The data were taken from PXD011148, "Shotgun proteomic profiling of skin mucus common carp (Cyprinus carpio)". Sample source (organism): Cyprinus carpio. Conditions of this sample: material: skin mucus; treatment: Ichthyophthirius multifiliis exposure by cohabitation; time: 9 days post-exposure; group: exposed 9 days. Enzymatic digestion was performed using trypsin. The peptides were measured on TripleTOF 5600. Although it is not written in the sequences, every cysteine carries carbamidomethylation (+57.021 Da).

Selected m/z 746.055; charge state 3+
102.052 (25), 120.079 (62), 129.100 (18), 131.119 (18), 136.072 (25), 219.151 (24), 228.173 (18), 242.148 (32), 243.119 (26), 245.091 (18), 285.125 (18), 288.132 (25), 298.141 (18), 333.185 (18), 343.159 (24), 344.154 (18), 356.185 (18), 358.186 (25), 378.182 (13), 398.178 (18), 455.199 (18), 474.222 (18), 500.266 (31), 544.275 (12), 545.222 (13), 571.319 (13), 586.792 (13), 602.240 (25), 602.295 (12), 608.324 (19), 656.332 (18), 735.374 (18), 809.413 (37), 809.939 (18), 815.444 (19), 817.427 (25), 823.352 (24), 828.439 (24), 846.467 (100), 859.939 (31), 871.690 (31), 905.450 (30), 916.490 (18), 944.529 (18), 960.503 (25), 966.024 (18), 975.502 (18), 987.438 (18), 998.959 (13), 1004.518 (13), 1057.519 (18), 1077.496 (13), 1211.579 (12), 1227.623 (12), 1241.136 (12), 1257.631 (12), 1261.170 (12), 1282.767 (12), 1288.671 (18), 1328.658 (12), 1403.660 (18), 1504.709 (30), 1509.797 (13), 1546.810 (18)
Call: GTFVITLTDVNDNPPTFKEK (prob. 0.90)
Monoisotopic mass: 2235.1423 Da
Bonds covered: 9 of 19
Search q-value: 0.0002
Neutral mass: 2235.143 Da
Ions assigned:
102.052 25 ?
120.079 62 immonium F
129.100 18 ?
131.119 18 ?
136.072 25 ?
219.151 24 ?
228.173 18 ?
242.148 32 ?
243.119 26 ?
245.091 18 ?
285.125 18 ?
288.132 25 b3-H2O
298.141 18 ?
333.185 18 ?
343.159 24 ?
344.154 18 ?
356.185 18 ?
358.186 25 ?
378.182 13 ?
398.178 18 ?
455.199 18 ?
474.222 18 ?
500.266 31 ?
544.275 12 ?
545.222 13 ?
571.319 13 ?
586.792 13 y10-NH3 2+
602.240 25 ?
602.295 12 ?
608.324 19 ?
656.332 18 ?
735.374 18 ?
809.413 37 y14 2+
809.939 18 ?
815.444 19 ?
817.427 25 ?
823.352 24 ?
828.439 24 ?
846.467 100 y7
859.939 31 y15 2+
871.690 31 ?
905.450 30 ?
916.490 18 y16 2+
944.529 18 ?
960.503 25 y8
966.024 18 y17 2+
975.502 18 ?
987.438 18 ?
998.959 13 ?
1004.518 13 ?
1057.519 18 y9-H2O
1077.496 13 ?
1211.579 12 ?
1227.623 12 ?
1241.136 12 ?
1257.631 12 ?
1261.170 12 ?
1282.767 12 ?
1288.671 18 y11
1328.658 12 ?
1403.660 18 y12
1504.709 30 y13
1509.797 13 ?
1546.810 18 ?